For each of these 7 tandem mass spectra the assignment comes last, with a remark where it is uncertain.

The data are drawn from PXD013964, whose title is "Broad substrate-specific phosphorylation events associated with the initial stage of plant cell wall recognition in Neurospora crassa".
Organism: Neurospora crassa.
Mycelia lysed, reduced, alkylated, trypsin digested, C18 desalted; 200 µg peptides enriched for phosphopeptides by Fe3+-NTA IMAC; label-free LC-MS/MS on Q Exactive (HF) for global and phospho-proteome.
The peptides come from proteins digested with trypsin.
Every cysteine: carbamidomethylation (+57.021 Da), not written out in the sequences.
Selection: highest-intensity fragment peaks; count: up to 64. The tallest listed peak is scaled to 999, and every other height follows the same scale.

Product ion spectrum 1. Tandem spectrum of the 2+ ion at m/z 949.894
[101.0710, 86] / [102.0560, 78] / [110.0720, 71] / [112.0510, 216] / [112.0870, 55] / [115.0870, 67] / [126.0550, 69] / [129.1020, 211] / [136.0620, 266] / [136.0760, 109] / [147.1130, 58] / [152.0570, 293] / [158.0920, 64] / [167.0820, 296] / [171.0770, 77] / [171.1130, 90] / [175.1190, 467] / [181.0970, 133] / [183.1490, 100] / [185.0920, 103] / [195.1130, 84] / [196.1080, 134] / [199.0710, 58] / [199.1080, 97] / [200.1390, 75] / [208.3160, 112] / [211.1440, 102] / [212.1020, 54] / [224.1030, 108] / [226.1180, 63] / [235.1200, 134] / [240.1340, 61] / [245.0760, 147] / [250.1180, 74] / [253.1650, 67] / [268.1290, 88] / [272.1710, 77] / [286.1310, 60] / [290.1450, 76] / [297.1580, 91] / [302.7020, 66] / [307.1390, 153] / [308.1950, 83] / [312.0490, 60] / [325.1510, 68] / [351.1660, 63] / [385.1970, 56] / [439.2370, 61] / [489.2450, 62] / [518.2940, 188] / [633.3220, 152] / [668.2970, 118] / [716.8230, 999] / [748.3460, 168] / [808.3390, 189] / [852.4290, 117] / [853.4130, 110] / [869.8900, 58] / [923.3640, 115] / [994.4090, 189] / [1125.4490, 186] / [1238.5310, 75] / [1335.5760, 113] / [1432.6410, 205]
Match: TS(ph)PTPPLMADSSSQEDR
ID confidence: 90%
Other possibilities: TSPT(ph)PPLMADSSSQEDR - 5%
The fragments leave the site open.
Precursor neutral mass: 1897.773 Da
Peak identities for the leading candidate: 101.0710 is imm Q, 102.0560 is imm E, 112.0870 is imm R-NH3, 158.0920 is y1-NH3, 171.0770 is b2-H3PO4, 175.1190 is y1, 268.1290 is b3-H3PO4, 290.1450 is y2, 308.1950 is internal PPL, 439.2370 is internal PPLM, 668.2970 is y12^2, 716.8230 is y13^2, 808.3390 is y7, 923.3640 is y8, 994.4090 is y9, 1125.4490 is y10, 1238.5310 is y11, 1335.5760 is y12, 1432.6410 is y13

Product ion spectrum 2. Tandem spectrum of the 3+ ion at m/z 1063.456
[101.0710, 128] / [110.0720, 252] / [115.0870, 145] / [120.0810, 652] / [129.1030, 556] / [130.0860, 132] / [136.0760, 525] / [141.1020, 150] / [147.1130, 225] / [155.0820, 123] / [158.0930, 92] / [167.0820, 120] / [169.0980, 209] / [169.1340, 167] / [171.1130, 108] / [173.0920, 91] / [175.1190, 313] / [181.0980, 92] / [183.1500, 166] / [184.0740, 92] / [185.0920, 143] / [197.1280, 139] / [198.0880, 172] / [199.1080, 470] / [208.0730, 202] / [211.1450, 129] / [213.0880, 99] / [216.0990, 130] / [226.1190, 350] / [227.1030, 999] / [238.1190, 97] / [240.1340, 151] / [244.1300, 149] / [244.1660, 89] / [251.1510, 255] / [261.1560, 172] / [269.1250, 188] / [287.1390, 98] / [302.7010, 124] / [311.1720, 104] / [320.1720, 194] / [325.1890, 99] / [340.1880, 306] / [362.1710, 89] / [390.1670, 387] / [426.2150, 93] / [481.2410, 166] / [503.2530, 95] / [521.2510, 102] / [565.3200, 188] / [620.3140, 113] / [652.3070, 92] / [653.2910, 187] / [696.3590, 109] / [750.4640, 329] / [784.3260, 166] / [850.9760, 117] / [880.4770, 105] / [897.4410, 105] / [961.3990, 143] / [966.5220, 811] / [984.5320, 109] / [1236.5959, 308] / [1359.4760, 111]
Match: IHS(ph)PDVAM(ox)SGAGGGGYFSNLTNSHDVGMTGR
ID confidence: 45%
Other possibilities: IHSPDVAM(ox)SGAGGGGYFSNLTNS(ph)HDVGMTGR - 5%
The fragments leave the site open.
Precursor neutral mass: 3187.346 Da
Peak identities for the leading candidate: 110.0720 is imm H, 120.0810 is imm F, 136.0760 is imm Y, 158.0930 is y1-NH3, 175.1190 is y1, 251.1510 is b2, 320.1720 is b3-H3PO4, 521.2510 is y5, 620.3140 is y6

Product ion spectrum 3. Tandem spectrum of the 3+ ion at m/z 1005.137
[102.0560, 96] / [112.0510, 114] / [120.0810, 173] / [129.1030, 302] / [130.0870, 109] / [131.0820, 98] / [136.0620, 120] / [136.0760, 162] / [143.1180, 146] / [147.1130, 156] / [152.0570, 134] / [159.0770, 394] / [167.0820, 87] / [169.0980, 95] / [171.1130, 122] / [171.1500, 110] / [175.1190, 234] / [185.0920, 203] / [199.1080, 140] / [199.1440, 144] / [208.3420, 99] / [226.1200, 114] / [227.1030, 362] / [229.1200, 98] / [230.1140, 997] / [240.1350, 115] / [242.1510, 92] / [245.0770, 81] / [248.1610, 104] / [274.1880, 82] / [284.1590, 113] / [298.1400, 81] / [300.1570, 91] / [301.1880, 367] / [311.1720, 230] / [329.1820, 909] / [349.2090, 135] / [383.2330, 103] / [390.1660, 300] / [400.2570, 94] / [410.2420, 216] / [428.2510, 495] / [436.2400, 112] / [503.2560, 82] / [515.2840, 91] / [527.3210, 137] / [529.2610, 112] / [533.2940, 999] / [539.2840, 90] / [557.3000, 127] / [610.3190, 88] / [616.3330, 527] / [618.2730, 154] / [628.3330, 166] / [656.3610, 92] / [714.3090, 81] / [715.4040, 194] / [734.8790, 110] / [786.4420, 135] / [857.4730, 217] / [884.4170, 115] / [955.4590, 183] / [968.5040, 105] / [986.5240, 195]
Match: SAAVVVEAPEYLDEDNNLEAAVT(ph)PSTTK
ID confidence: 99%
Precursor neutral mass: 3012.389 Da
Peak identities: 102.0560 is imm E, 129.1030 is y1-H2O, 130.0870 is y1-NH3, 131.0820 is a2, 136.0760 is imm Y, 143.1180 is internal AV-CO, 147.1130 is y1, 159.0770 is b2, 167.0820 is internal PS-H2O, 169.0980 is internal AP, 171.1130 is internal AV, 171.1500 is internal VV-CO, 185.0920 is internal PS, 199.1080 is internal PE-CO, 199.1440 is internal VV, 227.1030 is internal PE, 229.1200 is internal VE, 230.1140 is b3, 242.1510 is internal AAV, 245.0770 is internal DE, 248.1610 is y2, 298.1400 is internal EAP, 300.1570 is internal VEA, 301.1880 is a4, 311.1720 is b4-H2O, 329.1820 is b4, 349.2090 is y3, 390.1660 is internal PEY, 400.2570 is a5, 410.2420 is b5-H2O, 428.2510 is b5, 436.2400 is y4, 515.2840 is y5-H2O, 527.3210 is b6, 533.2940 is y5, 616.3330 is y6-H3PO4, 656.3610 is b7, 714.3090 is y6, 715.4040 is y7-H3PO4, 786.4420 is y8-H3PO4, 857.4730 is y9-H3PO4, 884.4170 is y8, 955.4590 is y9, 986.5240 is y10-H3PO4

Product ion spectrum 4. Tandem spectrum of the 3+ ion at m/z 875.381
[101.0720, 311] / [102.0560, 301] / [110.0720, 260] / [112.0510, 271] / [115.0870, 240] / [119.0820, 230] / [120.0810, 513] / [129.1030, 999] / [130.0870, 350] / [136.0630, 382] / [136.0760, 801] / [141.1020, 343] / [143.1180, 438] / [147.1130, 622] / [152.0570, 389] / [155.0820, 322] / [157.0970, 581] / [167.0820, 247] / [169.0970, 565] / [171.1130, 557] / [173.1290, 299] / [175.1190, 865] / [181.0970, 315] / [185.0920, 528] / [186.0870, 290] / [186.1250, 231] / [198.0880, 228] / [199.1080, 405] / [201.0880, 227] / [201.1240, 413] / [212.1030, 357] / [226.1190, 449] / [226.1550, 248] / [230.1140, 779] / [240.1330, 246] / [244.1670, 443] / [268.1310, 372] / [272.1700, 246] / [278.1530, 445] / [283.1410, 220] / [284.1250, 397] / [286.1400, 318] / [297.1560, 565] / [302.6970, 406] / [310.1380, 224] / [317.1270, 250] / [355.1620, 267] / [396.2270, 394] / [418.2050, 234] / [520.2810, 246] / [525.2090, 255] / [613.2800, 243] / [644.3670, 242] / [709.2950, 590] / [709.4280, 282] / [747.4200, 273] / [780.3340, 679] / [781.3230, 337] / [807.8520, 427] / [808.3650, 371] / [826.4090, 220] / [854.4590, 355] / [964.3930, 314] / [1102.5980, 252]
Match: QGMPAGAVISPPDSAS(ph)EDEGQLEMK
ID confidence: 55%
Other possibilities: QGMPAGAVISPPDS(ph)ASEDEGQLEMK - 20%; QGMPAGAVIS(ph)PPDSASEDEGQLEMK - 10%
The fragments leave the site open.
Precursor neutral mass: 2623.121 Da
Peak identities for the leading candidate: 101.0720 is a1, 102.0560 is imm E, 129.1030 is y1-H2O, 130.0870 is y1-NH3, 147.1130 is y1, 186.0870 is b2, 278.1530 is y2, 317.1270 is b3, 520.2810 is y4, 525.2090 is b6-NH3, 613.2800 is b7, 807.8520 is y15-H3PO4^2

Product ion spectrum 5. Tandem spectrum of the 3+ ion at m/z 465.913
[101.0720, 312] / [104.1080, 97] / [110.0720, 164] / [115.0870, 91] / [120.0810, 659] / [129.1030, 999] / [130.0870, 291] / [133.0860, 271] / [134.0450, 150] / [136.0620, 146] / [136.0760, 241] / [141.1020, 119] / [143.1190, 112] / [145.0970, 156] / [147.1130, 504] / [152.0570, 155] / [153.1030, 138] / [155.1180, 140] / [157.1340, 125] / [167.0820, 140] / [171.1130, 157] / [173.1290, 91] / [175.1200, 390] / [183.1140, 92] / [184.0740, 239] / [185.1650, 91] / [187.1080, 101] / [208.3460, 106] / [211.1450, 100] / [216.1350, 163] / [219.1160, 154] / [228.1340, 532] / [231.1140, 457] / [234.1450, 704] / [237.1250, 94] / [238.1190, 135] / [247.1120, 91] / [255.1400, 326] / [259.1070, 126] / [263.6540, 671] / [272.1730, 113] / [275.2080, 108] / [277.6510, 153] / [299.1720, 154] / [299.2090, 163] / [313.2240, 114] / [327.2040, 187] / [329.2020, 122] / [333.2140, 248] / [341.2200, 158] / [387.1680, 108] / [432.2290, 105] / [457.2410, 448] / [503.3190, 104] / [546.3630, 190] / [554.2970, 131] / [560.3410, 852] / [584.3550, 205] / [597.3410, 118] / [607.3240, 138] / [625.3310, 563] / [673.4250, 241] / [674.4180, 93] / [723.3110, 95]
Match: KSTAS(ph)PAIGGLVSK
ID confidence: 75%
Other possibilities: KS(ph)TASPAIGGLVSK - 15%; KST(ph)ASPAIGGLVSK - 10%
The fragments leave the site open.
Precursor neutral mass: 1394.717 Da
Peak identities for the leading candidate: 129.1030 is y1-H2O, 130.0870 is y1-NH3, 147.1130 is y1, 216.1350 is b2, 228.1340 is internal IGG, 234.1450 is y2, 277.6510 is b6-H3PO4^2, 299.1720 is b3-H2O, 327.2040 is internal GGLV, 333.2140 is y3, 341.2200 is internal IGGL, 457.2410 is b5-H3PO4, 503.3190 is y5, 554.2970 is b6-H3PO4, 560.3410 is y6, 625.3310 is b7-H3PO4, 673.4250 is y7, 723.3110 is b7

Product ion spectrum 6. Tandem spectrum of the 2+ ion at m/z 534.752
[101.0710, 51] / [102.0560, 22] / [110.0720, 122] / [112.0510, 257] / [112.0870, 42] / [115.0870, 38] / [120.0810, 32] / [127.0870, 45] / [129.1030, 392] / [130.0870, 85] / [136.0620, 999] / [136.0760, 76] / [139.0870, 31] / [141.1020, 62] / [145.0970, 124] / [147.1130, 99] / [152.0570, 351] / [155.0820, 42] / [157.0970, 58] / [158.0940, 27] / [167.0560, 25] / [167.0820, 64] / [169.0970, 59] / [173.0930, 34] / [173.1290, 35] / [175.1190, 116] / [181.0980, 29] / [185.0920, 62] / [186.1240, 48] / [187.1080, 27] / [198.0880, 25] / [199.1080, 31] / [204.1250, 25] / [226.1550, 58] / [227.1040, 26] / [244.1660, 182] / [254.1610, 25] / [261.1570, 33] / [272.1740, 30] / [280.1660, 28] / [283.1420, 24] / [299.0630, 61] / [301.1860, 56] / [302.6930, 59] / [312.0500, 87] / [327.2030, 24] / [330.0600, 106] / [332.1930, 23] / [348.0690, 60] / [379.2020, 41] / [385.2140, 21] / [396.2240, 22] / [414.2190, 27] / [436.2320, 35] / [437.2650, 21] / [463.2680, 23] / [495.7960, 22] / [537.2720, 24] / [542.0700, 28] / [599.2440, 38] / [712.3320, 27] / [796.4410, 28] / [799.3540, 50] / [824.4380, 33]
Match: TAPSLSST(ph)PK
ID confidence: 55%
Other possibilities: TAPSLS(ph)STPK - 20%; TAPSLSS(ph)TPK - 15%
The fragments leave the site open.
Precursor neutral mass: 1067.489 Da
Peak identities for the leading candidate: 129.1030 is y1-H2O, 130.0870 is y1-NH3, 145.0970 is a2, 147.1130 is y1, 155.0820 is b2-H2O, 173.0930 is b2, 226.1550 is y2-H2O, 244.1660 is y2, 327.2030 is y3-H3PO4, 599.2440 is y5, 712.3320 is y6, 799.3540 is y7

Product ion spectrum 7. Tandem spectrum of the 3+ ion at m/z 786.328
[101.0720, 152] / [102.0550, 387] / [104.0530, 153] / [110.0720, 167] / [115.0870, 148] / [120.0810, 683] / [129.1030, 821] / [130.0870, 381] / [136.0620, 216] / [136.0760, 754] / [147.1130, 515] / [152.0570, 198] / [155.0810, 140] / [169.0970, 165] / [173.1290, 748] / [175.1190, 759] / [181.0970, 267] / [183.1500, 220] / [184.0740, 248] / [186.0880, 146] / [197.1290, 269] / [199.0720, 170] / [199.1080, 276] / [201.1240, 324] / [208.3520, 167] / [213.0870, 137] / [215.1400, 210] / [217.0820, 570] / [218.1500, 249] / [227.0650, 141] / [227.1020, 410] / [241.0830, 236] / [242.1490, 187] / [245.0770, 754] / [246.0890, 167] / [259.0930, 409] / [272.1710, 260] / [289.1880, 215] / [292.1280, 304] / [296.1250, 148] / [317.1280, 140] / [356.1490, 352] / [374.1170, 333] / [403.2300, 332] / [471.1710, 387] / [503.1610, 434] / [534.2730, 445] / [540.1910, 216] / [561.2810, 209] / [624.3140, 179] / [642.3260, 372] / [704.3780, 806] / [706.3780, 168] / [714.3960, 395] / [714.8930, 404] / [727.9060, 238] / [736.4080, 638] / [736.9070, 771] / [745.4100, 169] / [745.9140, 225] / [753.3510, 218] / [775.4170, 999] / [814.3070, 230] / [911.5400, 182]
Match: DEEEIS(ph)EPEEDSIAGIMNAAK
ID confidence: 50%
Other possibilities: DEEEISEPEEDS(ph)IAGIMNAAK - 50%
The fragments leave the site open.
Precursor neutral mass: 2355.962 Da
Peak identities for the leading candidate: 102.0550 is imm E, 104.0530 is imm M, 129.1030 is y1-H2O, 130.0870 is y1-NH3, 147.1130 is y1, 201.1240 is y2-NH3, 217.0820 is a2, 218.1500 is y2, 227.0650 is b2-H2O, 242.1490 is internal IAG, 245.0770 is b2, 289.1880 is y3, 317.1280 is internal MNA, 374.1170 is b3, 403.2300 is y4, 471.1710 is internal PEED, 503.1610 is b4, 534.2730 is y5, 704.3780 is y7, 775.4170 is y8, 814.3070 is b7-H3PO4